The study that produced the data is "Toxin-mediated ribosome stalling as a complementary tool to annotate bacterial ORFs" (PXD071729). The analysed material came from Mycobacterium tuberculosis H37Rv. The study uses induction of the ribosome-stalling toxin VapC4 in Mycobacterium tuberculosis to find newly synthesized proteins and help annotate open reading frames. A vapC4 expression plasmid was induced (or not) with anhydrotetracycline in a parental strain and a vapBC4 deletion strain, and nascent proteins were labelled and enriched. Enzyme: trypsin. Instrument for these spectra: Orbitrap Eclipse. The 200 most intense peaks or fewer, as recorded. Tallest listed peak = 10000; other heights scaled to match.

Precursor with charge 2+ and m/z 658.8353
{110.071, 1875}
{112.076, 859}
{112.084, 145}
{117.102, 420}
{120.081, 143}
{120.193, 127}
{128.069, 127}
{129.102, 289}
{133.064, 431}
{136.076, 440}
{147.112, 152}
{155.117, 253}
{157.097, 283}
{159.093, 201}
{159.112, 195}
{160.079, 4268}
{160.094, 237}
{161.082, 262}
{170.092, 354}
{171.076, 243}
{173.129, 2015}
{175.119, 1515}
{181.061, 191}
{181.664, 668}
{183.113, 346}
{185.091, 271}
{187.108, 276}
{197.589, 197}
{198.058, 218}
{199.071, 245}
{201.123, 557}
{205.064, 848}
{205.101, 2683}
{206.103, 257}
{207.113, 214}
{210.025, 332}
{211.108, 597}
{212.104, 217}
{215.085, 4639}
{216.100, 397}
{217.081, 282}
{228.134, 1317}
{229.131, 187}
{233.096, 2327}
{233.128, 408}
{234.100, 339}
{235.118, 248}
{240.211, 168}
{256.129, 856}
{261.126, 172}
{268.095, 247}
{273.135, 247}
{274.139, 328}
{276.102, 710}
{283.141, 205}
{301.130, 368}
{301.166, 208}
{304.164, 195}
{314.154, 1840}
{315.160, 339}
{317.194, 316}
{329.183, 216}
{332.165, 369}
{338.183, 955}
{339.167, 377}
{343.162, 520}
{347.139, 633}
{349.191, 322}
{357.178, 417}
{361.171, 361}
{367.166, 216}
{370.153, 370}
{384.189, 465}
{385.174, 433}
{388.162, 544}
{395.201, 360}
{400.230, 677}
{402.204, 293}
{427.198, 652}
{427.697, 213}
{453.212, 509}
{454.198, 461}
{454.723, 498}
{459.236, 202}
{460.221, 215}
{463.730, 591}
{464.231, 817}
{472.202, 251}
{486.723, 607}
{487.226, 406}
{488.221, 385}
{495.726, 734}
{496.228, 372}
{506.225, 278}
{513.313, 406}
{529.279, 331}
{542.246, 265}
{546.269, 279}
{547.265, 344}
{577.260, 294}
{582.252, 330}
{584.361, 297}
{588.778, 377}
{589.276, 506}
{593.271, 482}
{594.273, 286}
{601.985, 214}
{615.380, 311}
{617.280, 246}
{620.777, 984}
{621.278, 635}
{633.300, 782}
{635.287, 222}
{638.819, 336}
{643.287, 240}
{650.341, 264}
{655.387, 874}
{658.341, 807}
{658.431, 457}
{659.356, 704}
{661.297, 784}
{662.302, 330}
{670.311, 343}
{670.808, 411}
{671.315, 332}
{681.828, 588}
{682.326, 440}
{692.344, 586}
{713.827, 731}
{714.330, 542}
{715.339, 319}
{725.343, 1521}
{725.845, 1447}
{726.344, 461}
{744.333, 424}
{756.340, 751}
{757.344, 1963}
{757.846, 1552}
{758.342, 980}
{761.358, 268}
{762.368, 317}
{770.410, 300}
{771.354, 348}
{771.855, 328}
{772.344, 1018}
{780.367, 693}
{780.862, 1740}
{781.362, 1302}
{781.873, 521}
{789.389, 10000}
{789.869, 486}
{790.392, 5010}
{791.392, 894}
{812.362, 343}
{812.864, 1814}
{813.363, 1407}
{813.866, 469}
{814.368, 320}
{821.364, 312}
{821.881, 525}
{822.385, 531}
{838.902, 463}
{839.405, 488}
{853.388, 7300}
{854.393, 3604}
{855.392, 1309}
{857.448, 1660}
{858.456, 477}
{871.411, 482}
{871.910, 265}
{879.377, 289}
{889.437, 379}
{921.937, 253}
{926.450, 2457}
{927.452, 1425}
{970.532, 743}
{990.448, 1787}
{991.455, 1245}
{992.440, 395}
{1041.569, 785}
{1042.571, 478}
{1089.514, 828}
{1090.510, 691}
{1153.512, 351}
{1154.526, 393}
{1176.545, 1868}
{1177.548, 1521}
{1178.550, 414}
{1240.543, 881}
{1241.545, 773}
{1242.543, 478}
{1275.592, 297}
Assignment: M[+15.9949]GAAISDAAPQLR
Probability: 90%
Modifications: oxidation on M1; Precursor error: +0.5 ppm; Bond coverage: 9 of 12; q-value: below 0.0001; From protein: Probable gamma-glutamyltranspeptidase GgtB (Gamma-glutamyltransferase) (Glutamyl transpeptidase) (ggtB, P71750); Location: 222-234; Measured neutral mass: 1315.656 Da; Residues the ladder does not order: M1-G2, P10-L12
Assignments: y8 = 857.448, y1 = 175.119, y6 = 655.387, b2 = 205.064, y10 = 1041.569, y9 = 970.532, b3 = 276.102, b4 = 347.139, y10 M+1 = 1042.571, y8 M+1 = 858.456, y4 = 513.313, y7 = 770.410, y5 = 584.361, b3-64 = 212.104, b5 = 460.221, b4-64 = 283.141
Likely interfering peptide: MTVQSSVSYHPYEM[+15.9949]AAR (3+, m/z 658.30): b2 = 233.096, y3 = 317.194, b3 = 332.165, y4 = 464.231, y5 = 593.271, y7 = 853.388, y8 = 990.448, y9 = 1153.512, y10 = 1240.543